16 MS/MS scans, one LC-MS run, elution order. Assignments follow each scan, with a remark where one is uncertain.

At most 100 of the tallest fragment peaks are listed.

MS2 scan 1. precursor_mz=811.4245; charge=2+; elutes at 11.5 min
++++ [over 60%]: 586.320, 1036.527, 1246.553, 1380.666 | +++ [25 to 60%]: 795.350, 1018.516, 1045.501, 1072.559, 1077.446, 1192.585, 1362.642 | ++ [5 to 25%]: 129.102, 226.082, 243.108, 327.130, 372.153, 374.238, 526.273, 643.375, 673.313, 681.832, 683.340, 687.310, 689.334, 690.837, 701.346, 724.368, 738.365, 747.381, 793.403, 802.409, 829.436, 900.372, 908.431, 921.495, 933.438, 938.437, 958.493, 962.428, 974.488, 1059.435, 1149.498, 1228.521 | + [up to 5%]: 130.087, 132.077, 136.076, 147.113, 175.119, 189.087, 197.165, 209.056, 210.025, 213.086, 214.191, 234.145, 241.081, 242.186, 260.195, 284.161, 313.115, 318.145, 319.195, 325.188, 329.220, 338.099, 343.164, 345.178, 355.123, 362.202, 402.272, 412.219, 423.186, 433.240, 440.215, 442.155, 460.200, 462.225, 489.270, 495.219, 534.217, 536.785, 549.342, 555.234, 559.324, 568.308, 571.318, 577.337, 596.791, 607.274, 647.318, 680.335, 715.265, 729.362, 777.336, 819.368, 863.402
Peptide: KISTFSEKDPN[+0.9840]NIK
Confidence in the match: 95%
Formula: C71H116N18O25 | Monoisotopic mass: 1620.8359 Da
Fragment annotation:
129.102,y1-H2O
130.087,y1-NH3
147.113,y1
189.087,internal ST
213.086,internal DP
214.191,a2
242.186,b2
260.195,y2
327.130,internal PN[+0.9840]N
329.220,b3
345.178,internal SEK
374.238,y3
423.186,internal STFS
440.215,internal PN[+0.9840]NI
442.155,internal DPN[+0.9840]N
460.200,internal SEKD
489.270,y4
549.342,a5
559.324,b5-H2O
577.337,b5
586.320,y5
596.791,y10++
647.318,y11++
673.313,b12-NH3++
681.832,b12++
683.340,y6-H2O
690.837,y12++
701.346,y6
729.362,b13-H2O++
738.365,b13++
747.381,y13++
793.403,b7
802.409,p-H2O++
829.436,y7
921.495,b8
958.493,y8
1018.516,b9-H2O
1036.527,b9
1045.501,y9
1192.585,y10
1362.642,b12
1380.666,y12

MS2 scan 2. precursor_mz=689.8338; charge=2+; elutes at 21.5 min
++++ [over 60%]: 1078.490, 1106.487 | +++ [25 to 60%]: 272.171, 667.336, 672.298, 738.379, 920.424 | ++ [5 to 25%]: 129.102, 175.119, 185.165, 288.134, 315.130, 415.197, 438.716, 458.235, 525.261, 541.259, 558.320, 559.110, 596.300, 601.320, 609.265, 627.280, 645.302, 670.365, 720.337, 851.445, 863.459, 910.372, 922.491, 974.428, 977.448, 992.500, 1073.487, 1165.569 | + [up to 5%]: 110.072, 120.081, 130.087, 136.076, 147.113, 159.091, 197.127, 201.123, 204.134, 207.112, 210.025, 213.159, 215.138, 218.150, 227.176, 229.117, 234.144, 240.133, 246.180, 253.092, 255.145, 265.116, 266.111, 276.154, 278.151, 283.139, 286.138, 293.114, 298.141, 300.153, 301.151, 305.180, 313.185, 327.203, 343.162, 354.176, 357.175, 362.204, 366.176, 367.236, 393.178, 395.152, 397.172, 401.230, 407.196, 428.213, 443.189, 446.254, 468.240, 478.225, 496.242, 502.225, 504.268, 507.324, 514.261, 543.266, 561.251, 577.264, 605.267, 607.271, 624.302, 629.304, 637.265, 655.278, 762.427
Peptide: TWVDRFDGEPR at M+1
Confidence in the match: 99%
Formula: C61H88N18O19 | Monoisotopic mass: 1376.6473 Da
Fragment annotation:
120.081,immonium F
159.091,immonium W
175.119,y1
255.145,y2-NH3
272.171,y2
288.134,b2
438.716,y7++
458.235,y4
502.225,b4
720.337,y6
920.424,b7
974.428,y8-NH3
977.448,b8
1078.490,a9
1106.487,b9

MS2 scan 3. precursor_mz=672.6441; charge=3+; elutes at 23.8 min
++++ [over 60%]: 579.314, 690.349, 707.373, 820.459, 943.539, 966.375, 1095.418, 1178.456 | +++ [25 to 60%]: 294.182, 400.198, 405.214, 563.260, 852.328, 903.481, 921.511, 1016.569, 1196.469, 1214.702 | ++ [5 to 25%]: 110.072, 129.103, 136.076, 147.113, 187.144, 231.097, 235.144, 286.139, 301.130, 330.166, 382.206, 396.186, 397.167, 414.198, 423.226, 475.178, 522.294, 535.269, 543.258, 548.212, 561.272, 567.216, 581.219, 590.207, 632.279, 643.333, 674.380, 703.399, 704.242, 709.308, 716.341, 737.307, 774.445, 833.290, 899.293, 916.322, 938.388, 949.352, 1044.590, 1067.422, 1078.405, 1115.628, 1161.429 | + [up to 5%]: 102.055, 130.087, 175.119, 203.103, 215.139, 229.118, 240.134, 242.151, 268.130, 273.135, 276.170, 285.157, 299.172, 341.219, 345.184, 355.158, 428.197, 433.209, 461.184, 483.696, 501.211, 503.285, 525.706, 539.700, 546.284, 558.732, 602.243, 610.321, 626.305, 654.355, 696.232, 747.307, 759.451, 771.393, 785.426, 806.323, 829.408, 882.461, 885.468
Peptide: YVHYC[+71.0371]DNETIQGVEFK
Confidence in the match: 90%
Formula: C90H130N22O29S | Monoisotopic mass: 2014.9095 Da
Fragment annotation:
102.055,immonium E
110.072,immonium H
129.103,y1-H2O
130.087,y1-NH3
136.076,immonium Y
147.113,y1
187.144,internal TI-CO
203.103,internal ET-CO
215.139,internal TI
229.118,internal VE
231.097,internal ET
235.144,a2
242.151,internal IQ
268.130,internal GVE-H2O
273.135,internal HY-CO
276.170,y2-H2O
285.157,internal QGV
286.139,internal GVE
294.182,y2
299.172,internal IQG
301.130,internal HY
345.184,y6-H2O++
400.198,b3
405.214,y3-H2O
414.198,internal QGVE
423.226,y3
433.209,internal GVEF
475.178,b7-NH3++
483.696,b7++
522.294,y4
535.269,a4
539.700,b8-NH3++
548.212,b8++
563.260,b4
579.314,y5
590.207,internal HYC[+71.0371]D
690.349,y6-NH3
707.373,y6
709.308,a5
737.307,b5
820.459,y7
852.328,b6
903.481,y8-H2O
921.511,y8
938.388,a7
949.352,b7-NH3
966.375,b7
1067.422,a8
1078.405,b8-NH3
1095.418,b8
1178.456,b9-H2O
1196.469,b9

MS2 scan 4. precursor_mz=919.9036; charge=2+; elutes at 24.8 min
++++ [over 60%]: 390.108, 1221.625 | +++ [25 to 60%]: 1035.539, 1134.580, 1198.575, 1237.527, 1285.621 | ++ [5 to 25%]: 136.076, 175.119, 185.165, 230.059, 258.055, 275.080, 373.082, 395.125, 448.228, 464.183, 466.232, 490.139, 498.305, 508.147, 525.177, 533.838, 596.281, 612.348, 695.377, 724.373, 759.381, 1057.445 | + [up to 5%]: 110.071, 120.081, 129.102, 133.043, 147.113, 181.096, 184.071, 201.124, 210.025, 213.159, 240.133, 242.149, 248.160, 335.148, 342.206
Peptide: C[+57.0215]NDYSYYIM[+15.9949]NHLTK at M+1
Confidence in the match: 99%
Formula: C80H116N20O26S2 | Monoisotopic mass: 1836.7811 Da
Fragment annotation:
110.071,immonium H
129.102,y1-H2O
133.043,a1
136.076,immonium Y
147.113,y1
248.160,y2
258.055,b2-NH3
275.080,b2
373.082,b3-NH3
390.108,b3
498.305,y4
612.348,y5
759.381,y6
1035.539,y8
1221.625,y10-CH4SO
1285.621,y10

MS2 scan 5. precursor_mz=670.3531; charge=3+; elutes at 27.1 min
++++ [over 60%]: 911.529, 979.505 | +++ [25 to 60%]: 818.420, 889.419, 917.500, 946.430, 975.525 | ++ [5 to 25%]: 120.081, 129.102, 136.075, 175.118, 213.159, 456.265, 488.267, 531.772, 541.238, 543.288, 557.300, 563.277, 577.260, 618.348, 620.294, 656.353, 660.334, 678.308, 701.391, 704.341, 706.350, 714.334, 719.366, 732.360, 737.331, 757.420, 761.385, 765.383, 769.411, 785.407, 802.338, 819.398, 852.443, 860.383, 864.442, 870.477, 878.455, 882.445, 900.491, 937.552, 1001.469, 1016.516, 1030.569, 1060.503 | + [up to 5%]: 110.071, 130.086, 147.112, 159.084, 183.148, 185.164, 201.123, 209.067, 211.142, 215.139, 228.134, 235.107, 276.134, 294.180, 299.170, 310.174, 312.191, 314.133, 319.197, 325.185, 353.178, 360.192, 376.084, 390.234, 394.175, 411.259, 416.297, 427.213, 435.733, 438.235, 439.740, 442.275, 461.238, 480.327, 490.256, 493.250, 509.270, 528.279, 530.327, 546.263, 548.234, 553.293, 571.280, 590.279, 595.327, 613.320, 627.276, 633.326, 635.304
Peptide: KEGGLGNLTYPLM[+15.9949]SDLKR at M+1
Confidence in the match: 80%
Competing matches: none of these 20%
Fragment annotation:
136.075,immonium Y
175.118,y1
416.297,y3
435.733,b9++
439.740,y7++
456.265,y8-CH4SO++
488.267,y8++
618.348,y5
701.391,y6-CH4SO
765.383,y6
769.411,b8
852.443,b9-H2O
870.477,b9
911.529,y8-CH4SO
975.525,y8
1016.516,b10-NH3

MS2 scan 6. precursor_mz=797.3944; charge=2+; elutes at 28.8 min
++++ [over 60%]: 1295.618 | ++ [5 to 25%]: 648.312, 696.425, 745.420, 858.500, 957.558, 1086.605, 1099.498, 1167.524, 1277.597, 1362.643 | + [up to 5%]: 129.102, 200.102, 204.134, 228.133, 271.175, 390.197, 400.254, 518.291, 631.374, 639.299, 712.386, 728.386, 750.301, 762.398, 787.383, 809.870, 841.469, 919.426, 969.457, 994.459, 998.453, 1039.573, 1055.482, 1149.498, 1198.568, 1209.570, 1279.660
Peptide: AAGVPVTWDEQTIGK and a sodium ion in place of a proton (+21.982 Da), position not fixed by the fragments
Confidence in the match: 90%
Fragment annotation:
129.102,y1-H2O
200.102,b3
204.134,y2
228.133,internal AGV
400.254,y4-H2O
648.312,y11++
750.301,internal PVTWD[+21.9819]E
919.426,b9
998.453,y8
1099.498,y9
1198.568,y10
1295.618,y11

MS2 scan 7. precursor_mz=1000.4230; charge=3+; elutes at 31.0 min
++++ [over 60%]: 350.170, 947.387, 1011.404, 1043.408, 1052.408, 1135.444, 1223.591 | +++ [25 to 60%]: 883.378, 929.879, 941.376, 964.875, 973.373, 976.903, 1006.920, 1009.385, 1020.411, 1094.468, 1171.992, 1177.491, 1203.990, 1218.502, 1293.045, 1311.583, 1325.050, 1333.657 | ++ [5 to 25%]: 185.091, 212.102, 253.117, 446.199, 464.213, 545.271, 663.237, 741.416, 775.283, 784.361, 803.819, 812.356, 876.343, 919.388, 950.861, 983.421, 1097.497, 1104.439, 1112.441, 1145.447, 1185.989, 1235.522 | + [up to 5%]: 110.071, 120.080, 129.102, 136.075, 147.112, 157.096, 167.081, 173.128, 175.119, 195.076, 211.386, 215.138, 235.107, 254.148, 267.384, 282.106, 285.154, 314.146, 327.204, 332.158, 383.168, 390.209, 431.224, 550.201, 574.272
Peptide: EM[+15.9949]DRDVNAPNMETSDHSASPSFVNPSF at M+2
Confidence in the match: 70%
Competing matches: EM[+15.9949]DRDVNAPN[+0.9840]METSDHSASPSFVNPSF at M+1 20%; none of these 10%
Fragment annotation for the leading candidate:
110.071,immonium H
120.080,immonium F
235.107,y2-H2O
253.117,y2
285.154,internal VNA
332.158,y3-H2O
350.170,y3
383.168,internal HSAS
431.224,internal PSFV
446.199,y4-H2O
464.213,y4
545.271,y5-H2O
663.237,b5
803.819,b14++
876.343,b7
919.388,a8
929.879,b16++
947.387,b8
964.875,b17-NH3++
973.373,b17++
1043.408,b19-H2O++
1052.408,b19++
1135.444,b21-H2O++

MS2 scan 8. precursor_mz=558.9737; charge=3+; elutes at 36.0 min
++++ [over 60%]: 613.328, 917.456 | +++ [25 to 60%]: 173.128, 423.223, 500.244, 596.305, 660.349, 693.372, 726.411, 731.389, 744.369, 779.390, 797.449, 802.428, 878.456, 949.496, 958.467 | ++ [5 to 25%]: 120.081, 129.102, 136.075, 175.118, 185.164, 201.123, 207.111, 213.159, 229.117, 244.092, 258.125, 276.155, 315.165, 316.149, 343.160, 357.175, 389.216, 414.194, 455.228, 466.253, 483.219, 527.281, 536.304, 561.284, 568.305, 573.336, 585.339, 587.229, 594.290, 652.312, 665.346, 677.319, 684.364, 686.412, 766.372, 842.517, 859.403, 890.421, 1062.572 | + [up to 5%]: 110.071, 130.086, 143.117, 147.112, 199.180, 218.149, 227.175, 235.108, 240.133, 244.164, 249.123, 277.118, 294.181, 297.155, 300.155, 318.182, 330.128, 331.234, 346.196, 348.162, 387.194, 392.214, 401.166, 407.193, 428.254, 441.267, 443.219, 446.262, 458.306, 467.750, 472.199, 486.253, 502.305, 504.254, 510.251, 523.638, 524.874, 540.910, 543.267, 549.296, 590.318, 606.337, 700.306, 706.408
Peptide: KAN[+0.9840]GQILAVNEIFEK
Confidence in the match: 85%
Competing matches: none of these 15%
Formula: C75H123N19O24 | Monoisotopic mass: 1673.8988 Da
Fragment annotation:
120.081,immonium F
129.102,y1-H2O
130.086,y1-NH3
147.112,y1
199.180,internal IL-CO
227.175,internal IL
244.092,internal NE
249.123,internal FE-CO
276.155,y2
277.118,internal FE
297.155,b3-H2O
315.165,b3
343.160,internal VNE
357.175,internal NEI
414.194,internal N[+0.9840]GQI
423.223,y3
483.219,b5-NH3
500.244,b5
536.304,y4
596.305,b6-NH3
613.328,b6
665.346,y5
726.411,b7
779.390,y6
797.449,b8
878.456,y7
949.496,y8
1062.572,y9

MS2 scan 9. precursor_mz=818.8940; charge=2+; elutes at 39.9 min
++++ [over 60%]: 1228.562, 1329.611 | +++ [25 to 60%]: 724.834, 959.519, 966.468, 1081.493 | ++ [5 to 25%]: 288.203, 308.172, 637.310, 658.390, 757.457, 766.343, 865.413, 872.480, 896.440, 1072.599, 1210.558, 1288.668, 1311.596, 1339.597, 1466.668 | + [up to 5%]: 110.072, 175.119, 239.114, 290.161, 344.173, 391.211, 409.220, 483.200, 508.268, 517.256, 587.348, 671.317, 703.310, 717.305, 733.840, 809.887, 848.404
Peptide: MSESELSDVAALDLR at M+1
Confidence in the match: 99%
Formula: C67H114N18O27S | Monoisotopic mass: 1634.7822 Da
Fragment annotation:
175.119,y1
288.203,y2
587.348,y5
658.390,y6
757.457,y7
809.887,p-NH3++
872.480,y8
959.519,y9
1072.599,y10
1288.668,y12

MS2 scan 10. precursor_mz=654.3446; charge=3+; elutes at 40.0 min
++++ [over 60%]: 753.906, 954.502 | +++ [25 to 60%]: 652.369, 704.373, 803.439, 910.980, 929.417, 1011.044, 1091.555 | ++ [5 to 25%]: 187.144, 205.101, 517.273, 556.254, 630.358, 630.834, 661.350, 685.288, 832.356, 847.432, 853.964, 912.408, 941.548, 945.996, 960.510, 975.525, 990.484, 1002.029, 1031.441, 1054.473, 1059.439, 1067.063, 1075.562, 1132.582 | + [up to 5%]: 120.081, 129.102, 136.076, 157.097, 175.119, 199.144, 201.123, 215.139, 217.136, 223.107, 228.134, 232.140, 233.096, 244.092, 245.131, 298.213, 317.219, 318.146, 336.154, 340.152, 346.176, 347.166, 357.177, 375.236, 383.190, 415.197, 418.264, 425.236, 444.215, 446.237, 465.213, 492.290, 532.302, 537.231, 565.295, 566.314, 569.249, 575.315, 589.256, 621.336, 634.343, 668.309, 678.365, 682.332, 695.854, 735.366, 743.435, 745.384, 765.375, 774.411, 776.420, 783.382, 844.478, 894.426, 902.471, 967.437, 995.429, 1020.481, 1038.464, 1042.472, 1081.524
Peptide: VVVFTQGC[+57.0215]EPTLIAVN[+0.9840]GR
Confidence in the match: 90%
Formula: C86H141N23O27S | Monoisotopic mass: 1960.0088 Da
Fragment annotation:
120.081,immonium F
175.119,y1
199.144,b2
232.140,y2
298.213,b3
347.166,y3
446.237,y4
517.273,y5
630.358,y6
743.435,y7
941.548,y9
1020.481,b9

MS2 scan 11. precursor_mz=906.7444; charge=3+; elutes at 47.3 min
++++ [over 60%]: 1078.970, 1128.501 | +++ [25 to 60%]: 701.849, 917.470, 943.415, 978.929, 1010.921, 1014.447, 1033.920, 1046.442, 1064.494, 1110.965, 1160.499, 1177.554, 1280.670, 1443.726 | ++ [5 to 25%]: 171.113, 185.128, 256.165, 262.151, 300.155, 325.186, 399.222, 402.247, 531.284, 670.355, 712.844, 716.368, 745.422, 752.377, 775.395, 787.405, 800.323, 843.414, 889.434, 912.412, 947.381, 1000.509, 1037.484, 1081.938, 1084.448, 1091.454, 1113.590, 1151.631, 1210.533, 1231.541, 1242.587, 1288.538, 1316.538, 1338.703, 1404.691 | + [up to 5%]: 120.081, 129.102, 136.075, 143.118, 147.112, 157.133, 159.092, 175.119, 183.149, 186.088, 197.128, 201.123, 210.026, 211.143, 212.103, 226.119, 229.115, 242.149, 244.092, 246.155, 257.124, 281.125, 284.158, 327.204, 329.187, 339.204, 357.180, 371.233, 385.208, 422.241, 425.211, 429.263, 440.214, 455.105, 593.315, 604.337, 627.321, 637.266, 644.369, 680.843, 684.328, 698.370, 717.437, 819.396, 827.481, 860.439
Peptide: AIAAPLNPSYTEEEFHFYMEDSR at M+1
Confidence in the match: 85%
Competing matches: none of these 15%
Formula: C122H173N29O40S | Monoisotopic mass: 2716.2115 Da
Fragment annotation:
120.081,immonium F
136.075,immonium Y
157.133,a2
175.119,y1
185.128,b2
256.165,b3
262.151,y2
327.204,b4
637.266,y5
800.323,y6
947.381,y7
1033.920,y16++
1081.938,y17-H2O++
1084.448,y8

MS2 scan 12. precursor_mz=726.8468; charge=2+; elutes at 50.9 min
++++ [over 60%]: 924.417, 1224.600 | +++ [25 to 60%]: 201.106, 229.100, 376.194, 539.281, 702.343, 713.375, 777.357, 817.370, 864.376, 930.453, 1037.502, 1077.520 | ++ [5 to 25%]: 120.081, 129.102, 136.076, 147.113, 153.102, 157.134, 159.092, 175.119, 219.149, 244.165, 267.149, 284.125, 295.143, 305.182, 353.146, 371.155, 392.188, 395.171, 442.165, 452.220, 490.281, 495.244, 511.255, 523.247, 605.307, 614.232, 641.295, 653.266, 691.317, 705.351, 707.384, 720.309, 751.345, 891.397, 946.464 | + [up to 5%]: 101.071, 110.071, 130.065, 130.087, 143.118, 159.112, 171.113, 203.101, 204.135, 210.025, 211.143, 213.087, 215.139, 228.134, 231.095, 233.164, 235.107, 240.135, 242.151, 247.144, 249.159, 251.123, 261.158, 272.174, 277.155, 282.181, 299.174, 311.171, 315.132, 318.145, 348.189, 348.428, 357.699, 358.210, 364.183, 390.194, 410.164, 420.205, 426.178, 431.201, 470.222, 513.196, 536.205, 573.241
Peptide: PMFFLDYYATGK
Confidence in the match: 99%
Formula: C71H97N13O18S | Monoisotopic mass: 1451.6795 Da
Fragment annotation:
120.081,immonium F
129.102,y1-H2O
130.087,y1-NH3
136.076,immonium Y
147.113,y1
201.106,a2
204.135,y2
229.100,b2
305.182,y3
358.210,y4-H2O
513.196,internal DYYA
539.281,y5
702.343,y6
751.345,b6
817.370,y7
930.453,y8
1077.520,y9
1224.600,y10

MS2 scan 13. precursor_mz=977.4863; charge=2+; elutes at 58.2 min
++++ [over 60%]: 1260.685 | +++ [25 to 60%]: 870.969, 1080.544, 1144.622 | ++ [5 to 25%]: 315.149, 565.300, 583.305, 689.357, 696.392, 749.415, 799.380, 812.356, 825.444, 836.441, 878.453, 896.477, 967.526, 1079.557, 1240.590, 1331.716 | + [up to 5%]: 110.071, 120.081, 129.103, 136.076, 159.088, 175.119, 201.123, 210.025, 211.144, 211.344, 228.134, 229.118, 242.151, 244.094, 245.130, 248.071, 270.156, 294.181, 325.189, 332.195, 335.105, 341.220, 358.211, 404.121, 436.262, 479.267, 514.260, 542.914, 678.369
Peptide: SC[+57.0215]SSSLAPATLEALEAAFK at M+1
Confidence in the match: 99%
Formula: C84H137N21O30S | Monoisotopic mass: 1951.9561 Da
Fragment annotation:
120.081,immonium F
129.103,y1-H2O
248.071,b2
294.181,y2
335.105,b3
404.121,b4-H2O
436.262,y4
565.300,y5
583.305,internal PATLEA
678.369,y6
749.415,y7
878.453,y8
1260.685,y12
1331.716,y13

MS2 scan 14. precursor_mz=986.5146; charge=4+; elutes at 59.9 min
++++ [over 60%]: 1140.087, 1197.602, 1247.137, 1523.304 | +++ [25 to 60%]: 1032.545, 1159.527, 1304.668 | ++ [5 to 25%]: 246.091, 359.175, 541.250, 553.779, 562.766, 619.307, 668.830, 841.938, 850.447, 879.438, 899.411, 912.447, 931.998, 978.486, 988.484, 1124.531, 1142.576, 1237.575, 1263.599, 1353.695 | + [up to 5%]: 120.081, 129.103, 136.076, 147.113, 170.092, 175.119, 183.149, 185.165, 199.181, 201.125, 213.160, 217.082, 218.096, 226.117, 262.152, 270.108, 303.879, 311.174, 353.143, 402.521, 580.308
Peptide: NMIGAFHQPQLVLVDTDSLYSLPDRELASGLSEVVK at M+1
Confidence in the match: 90%
Formula: C175H281N45O56S | Monoisotopic mass: 3941.0245 Da
Fragment annotation:
120.081,immonium F
129.103,y1-H2O
136.076,immonium Y
147.113,y1
185.165,internal LV-CO
201.125,internal SL
213.160,internal LV
217.082,internal DT
218.096,a2
226.117,internal QP
246.091,b2
359.175,b3
562.766,b10++
619.307,b11++
841.938,y16-NH3++
899.411,b8
931.998,y17++
1124.531,b10
1140.087,y21++
1197.602,y22++
1247.137,y23++

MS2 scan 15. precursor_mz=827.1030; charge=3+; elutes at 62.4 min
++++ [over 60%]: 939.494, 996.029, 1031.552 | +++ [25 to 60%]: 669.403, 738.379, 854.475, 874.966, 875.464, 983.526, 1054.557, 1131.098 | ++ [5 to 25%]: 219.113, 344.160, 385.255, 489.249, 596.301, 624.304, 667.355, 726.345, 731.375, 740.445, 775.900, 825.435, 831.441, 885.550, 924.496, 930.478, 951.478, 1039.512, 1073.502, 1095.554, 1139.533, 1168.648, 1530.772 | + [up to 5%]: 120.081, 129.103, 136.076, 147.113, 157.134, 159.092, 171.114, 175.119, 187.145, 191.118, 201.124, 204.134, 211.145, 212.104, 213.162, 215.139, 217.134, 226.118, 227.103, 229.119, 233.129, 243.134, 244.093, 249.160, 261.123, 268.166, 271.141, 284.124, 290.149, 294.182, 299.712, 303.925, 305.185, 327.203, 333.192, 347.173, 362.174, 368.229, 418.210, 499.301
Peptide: no peptide assigned

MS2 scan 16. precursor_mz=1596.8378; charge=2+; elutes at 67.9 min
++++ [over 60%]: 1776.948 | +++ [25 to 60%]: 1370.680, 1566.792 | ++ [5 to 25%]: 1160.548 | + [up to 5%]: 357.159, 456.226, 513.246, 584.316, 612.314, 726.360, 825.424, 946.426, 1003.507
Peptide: FELEAPAGMVGVNVPIPVPLPYFSFTGWR at M+2
Confidence in the match: 55%
Competing matches: none of these 45%
Fragment annotation:
357.159,internal PAGM
456.226,internal PAGMV
513.246,internal PAGMVG
946.426,b9
1160.548,y9
1370.680,y11
1566.792,y13
1776.948,y15

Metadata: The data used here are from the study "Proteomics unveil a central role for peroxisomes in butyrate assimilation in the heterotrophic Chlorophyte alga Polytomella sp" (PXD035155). Organism: Polytomella sp. SAG 198.80. The sample: strain: SAG 198.80; material: cells; medium: HBP medium with butyrate (1 gC/L); time: exponential growth phase. Proteins were proteolysed with trypsin. Data acquired on Q Exactive HF.